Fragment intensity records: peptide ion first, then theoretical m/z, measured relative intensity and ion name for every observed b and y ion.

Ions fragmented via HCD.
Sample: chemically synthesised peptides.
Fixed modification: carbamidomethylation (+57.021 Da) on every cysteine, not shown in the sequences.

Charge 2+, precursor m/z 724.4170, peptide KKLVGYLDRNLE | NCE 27
148.060 Th / 82 y1
257.197 Th / 445 b2
261.145 Th / 37 y2
370.281 Th / 387 b3
469.350 Th / 399 b4
526.371 Th / 92 b5
531.289 Th / 237 y4
594.348 Th / 92 b10 2+
646.315 Th / 154 y5
650.890 Th / 524 b11 2+
660.370 Th / 885 y11 2+
689.434 Th / 63 b6
759.400 Th / 213 y6
802.519 Th / 48 b7
917.545 Th / 103 b8
922.463 Th / 166 y7
979.484 Th / 998 y8
1078.553 Th / 742 y9
1191.637 Th / 999 y10
1319.732 Th / 127 y11

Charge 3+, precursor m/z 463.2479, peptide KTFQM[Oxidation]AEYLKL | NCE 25
132.102 Th / 257 y1
230.150 Th / 71 b2
253.142 Th / 275 b4 2+
260.197 Th / 625 y2
268.676 Th / 59 y4 2+
326.660 Th / 999 b5 2+
333.197 Th / 24 y5 2+
362.178 Th / 91 b6 2+
368.716 Th / 17 y6 2+
373.281 Th / 286 y3
377.218 Th / 72 b3
426.700 Th / 39 b7 2+
505.277 Th / 728 b4
536.344 Th / 885 y4
579.797 Th / 28 y9 2+
652.312 Th / 416 b5
665.387 Th / 682 y5
723.349 Th / 359 b6
736.424 Th / 508 y6
852.392 Th / 159 b7
883.459 Th / 65 y7
1015.455 Th / 72 b8
1128.539 Th / 55 b9

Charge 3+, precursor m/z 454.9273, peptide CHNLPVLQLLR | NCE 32
175.119 Th / 438 y1
288.203 Th / 269 y2
298.097 Th / 277 b2
311.642 Th / 147 b5 2+
361.176 Th / 50 b6 2+
401.287 Th / 389 y3
412.140 Th / 372 b3
525.224 Th / 999 b4
529.346 Th / 919 y4
622.277 Th / 92 b5
642.430 Th / 850 y5
721.345 Th / 310 b6
741.498 Th / 119 y6

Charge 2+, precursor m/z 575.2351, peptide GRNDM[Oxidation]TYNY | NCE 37
182.081 Th / 611 y1
214.130 Th / 89 b2
222.104 Th / 9 b4 2+
295.621 Th / 85 b5 2+
296.124 Th / 305 y2
328.173 Th / 80 b3
346.145 Th / 81 b6 2+
427.677 Th / 7 b7 2+
443.200 Th / 999 b4
590.235 Th / 526 b5
691.283 Th / 720 b6
854.346 Th / 220 b7
968.389 Th / 126 b8

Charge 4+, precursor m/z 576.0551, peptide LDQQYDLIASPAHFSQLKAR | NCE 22
175.119 Th / 9 y1
229.118 Th / 125 b2
246.156 Th / 8 y2
357.177 Th / 75 b3
374.251 Th / 6 y3
385.552 Th / 88 y10 3+
414.563 Th / 85 y11 3+
438.242 Th / 143 y12 3+
475.937 Th / 117 y13 3+
485.235 Th / 67 b4
487.335 Th / 6 y4
493.780 Th / 26 y8 2+
513.632 Th / 59 y14 3+
529.299 Th / 15 y9 2+
551.974 Th / 65 y15 3+
577.825 Th / 400 y10 2+
606.328 Th / 171 y16 3+
621.341 Th / 388 y11 2+
648.299 Th / 20 b5
649.015 Th / 84 y17 3+
656.860 Th / 999 y12 2+
686.021 Th / 165 b18 3+
691.701 Th / 154 y18 3+
713.402 Th / 221 y13 2+
730.043 Th / 97 y19 3+
763.326 Th / 130 b6
769.944 Th / 49 y14 2+
827.457 Th / 32 y15 2+
849.494 Th / 6 y7
876.410 Th / 222 b7
908.989 Th / 22 y16 2+
973.018 Th / 11 y17 2+
989.494 Th / 28 b8
1060.531 Th / 13 b9

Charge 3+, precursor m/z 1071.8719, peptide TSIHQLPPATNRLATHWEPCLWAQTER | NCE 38
175.119 Th / 870 y1
304.162 Th / 124 y2
439.230 Th / 824 b4
567.289 Th / 690 b5
604.305 Th / 122 y5
680.373 Th / 101 b6
790.384 Th / 125 y6
903.468 Th / 103 y7
1160.552 Th / 999 y9
1219.095 Th / 171 y20 2+
1267.621 Th / 770 y21 2+
1289.594 Th / 206 y10
1388.193 Th / 102 y23 2+
1475.674 Th / 198 y11
1612.733 Th / 111 y12
1784.817 Th / 115 y14
1897.901 Th / 123 y15